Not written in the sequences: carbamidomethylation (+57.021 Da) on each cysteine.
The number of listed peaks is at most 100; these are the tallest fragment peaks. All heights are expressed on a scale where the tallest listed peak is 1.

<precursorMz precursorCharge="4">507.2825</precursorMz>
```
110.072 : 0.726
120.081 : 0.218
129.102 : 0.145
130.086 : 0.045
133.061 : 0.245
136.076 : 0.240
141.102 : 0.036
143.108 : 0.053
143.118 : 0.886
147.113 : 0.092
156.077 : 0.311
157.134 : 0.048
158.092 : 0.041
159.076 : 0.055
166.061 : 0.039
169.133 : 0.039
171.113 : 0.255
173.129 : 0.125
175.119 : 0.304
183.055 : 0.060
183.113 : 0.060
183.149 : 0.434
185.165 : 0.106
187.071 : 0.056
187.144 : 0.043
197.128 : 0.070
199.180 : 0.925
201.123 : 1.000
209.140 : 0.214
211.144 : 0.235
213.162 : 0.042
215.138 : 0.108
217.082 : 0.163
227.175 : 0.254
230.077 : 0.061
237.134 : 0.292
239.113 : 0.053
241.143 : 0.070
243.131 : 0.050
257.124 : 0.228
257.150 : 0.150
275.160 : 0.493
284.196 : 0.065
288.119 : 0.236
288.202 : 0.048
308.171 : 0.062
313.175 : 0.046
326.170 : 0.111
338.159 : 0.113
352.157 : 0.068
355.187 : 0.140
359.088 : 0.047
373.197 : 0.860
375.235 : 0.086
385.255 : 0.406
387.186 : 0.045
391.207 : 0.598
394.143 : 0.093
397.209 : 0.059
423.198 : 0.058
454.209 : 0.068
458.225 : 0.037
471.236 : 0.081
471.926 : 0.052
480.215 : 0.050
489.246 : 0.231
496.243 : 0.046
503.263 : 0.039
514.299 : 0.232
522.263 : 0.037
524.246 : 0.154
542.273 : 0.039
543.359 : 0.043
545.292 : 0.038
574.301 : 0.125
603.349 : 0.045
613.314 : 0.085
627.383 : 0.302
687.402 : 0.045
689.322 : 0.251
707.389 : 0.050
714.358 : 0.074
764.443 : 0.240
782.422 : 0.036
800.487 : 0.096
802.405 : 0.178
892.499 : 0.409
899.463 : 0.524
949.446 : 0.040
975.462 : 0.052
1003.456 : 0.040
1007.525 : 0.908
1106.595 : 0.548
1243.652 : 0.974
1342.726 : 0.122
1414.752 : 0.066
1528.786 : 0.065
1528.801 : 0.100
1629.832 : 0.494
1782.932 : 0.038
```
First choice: LLGITDAVHVN[Deamidated]GAHLEPLR
ID confidence: 99%
Mods: deamidation on N11
Cleavages seen: 16 of 18
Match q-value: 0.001
Stretches of unproven order: G12-A13
Interpreted peaks: y1 +R 175.119; y2 +L 288.202; y3 +P 385.255; y4 +E 514.299; y5 +L 627.383; y6 +H 764.443; y8 +GA 892.499; y9 +N[Deamidated] 1007.525; y10 +V 1106.595; y11 +H 1243.652; y12 +V 1342.726; y13++ +A 707.389; y13+++ 471.926; y14 +D 1528.786; y15 +T 1629.832; b2 +LL 227.175; b3 +G 284.196; y1-NH3 158.092; y10-NH3++ 545.292; a2 199.180; int(TDA) 288.119; int(AVH) 308.171; int(GITD) 387.186; int(DAVH) 423.198; imm. H 110.072

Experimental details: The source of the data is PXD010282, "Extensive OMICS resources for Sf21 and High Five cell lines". The study's record names Spodoptera frugiperda and Trichoplusia ni. The sample: strain: Sf21; material: cells; extract: tryptic peptides, high pH reversed-phase prefractionated; method: MaxQuant Andromeda peak list, HCD FTMS. Protease: trypsin. Fragments with a clear isotope pattern were recalculated as singly charged ions.